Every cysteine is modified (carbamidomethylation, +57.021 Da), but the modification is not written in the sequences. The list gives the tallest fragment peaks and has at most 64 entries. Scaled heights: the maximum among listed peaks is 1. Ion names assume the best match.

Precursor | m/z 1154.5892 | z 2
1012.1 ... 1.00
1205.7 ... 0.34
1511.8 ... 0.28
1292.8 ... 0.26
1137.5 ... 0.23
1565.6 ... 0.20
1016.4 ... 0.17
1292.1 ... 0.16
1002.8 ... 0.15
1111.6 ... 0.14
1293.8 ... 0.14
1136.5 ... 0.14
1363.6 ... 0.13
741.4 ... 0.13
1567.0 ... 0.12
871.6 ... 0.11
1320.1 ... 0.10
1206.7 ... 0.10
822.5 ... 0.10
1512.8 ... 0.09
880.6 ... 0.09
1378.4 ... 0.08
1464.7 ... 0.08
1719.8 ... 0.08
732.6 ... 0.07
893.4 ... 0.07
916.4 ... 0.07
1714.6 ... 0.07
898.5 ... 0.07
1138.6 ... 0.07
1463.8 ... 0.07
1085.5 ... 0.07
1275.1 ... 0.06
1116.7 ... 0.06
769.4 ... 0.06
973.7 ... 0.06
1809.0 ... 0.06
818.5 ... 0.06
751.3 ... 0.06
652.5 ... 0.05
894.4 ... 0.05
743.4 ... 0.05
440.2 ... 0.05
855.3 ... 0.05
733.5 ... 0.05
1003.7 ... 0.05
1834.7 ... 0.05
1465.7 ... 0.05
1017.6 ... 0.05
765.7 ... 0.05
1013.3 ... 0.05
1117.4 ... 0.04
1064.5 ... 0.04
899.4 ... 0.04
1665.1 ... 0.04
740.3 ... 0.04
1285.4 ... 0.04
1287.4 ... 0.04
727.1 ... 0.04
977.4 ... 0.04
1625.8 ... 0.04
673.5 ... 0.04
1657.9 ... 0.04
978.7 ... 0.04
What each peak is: 880.6 = y8, 1205.7 = y11 +PLD, 1292.8 = y12 +S, 1363.6 = y13 +A, 1464.7 = y14 +T, 1565.6 = y15 +T, 1012.1 = y19^2, 743.4 = b7, 1016.4 = b10 +TTA, 977.4 = y9-H2O, 1085.5 = b11-H2O, 1809.0 = b18-H2O, 1017.6 = b10 13C, 1206.7 = y11 13C, 1293.8 = y12 13C, 1465.7 = y14 13C
Match: GEVPCTVTTASPLDDAVLSELK(+6), probability 0.90
PTMs: a heavy SILAC label on K22; Chemical formula: C92[13C]6H164N24O37S; Error: +1.2 ppm; Intensity explained: 43%; Bonds covered: 7 of 21; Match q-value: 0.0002; Source protein: ATP synthase peripheral stalk subunit OSCP, mitochondrial (Atp5po, Q9DB20); Position in protein: 137-158; Species: Mus musculus; Precursor neutral mass: 2307.164 Da; Order taken from the database: G1-V3, P4-V7, P12-D14, D15-K22

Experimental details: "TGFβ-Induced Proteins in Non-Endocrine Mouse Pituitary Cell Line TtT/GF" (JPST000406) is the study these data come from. Sampled organism(s): Mus musculus. Recorded for this sample: strain: TtT/GF; material: cultured cells; silac mix: vehicle (light) and SB431542 TGFβ receptor I inhibitor (heavy); fraction: fraction 1. Digestion: trypsin. The mass spectrometer was LTQ Orbitrap. Fragment masses are of low resolution, good to about 0.5 m/z.